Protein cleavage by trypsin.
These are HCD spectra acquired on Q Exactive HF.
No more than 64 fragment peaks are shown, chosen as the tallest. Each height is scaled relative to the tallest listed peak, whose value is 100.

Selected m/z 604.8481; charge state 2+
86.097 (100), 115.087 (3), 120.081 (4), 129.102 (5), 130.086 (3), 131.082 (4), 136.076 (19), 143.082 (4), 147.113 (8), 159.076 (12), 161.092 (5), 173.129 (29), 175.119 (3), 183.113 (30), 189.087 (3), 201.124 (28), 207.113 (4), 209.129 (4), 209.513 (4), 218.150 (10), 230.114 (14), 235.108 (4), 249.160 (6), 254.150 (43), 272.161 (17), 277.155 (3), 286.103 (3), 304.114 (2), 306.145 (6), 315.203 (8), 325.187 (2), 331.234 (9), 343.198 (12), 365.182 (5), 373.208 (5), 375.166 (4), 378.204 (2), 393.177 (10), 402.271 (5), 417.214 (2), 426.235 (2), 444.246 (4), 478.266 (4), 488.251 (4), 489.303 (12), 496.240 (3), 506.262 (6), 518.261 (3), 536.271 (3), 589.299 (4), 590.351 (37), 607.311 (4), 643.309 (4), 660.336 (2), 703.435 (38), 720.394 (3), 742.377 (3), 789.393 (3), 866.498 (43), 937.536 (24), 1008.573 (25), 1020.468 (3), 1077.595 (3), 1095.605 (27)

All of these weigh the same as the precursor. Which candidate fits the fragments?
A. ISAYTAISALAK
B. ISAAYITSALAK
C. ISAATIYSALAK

(B)
Matching the b and y ions to the spectrum gives 13 for A, 16 for B and 14 for C.

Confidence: 0.99
Fragment matches:
mz,ion
86.097,imm L/I
254.150,b3-H2O
866.498,y8
703.435,y7
590.351,y6
183.113,b2-H2O
173.129,a2
201.124,b2
1095.605,y11
1008.573,y10
937.536,y9
136.076,imm Y
272.161,b3
230.114,int(SAA)
489.303,y5
159.076,int(SA)
343.198,b4
393.177,int(SAAY)
218.150,y2
331.234,y3
315.203,a4
147.113,y1
506.262,b5
249.160,int(YI-CO)
306.145,int(AAY)
129.102,y1-H2O
161.092,int(TS-CO)
402.271,y4
373.208,int(ITSA)
207.113,int(AY-CO)
478.266,a5
235.108,int(AY)
488.251,b5-H2O
143.082,int(AA)
131.082,int(SA-CO)
130.086,y1-NH3
115.087,int(AA-CO)
277.155,int(YI)
189.087,int(TS)
1077.595,y11-H2O
720.394,b7
325.187,b4-H2O
378.204,int(YIT)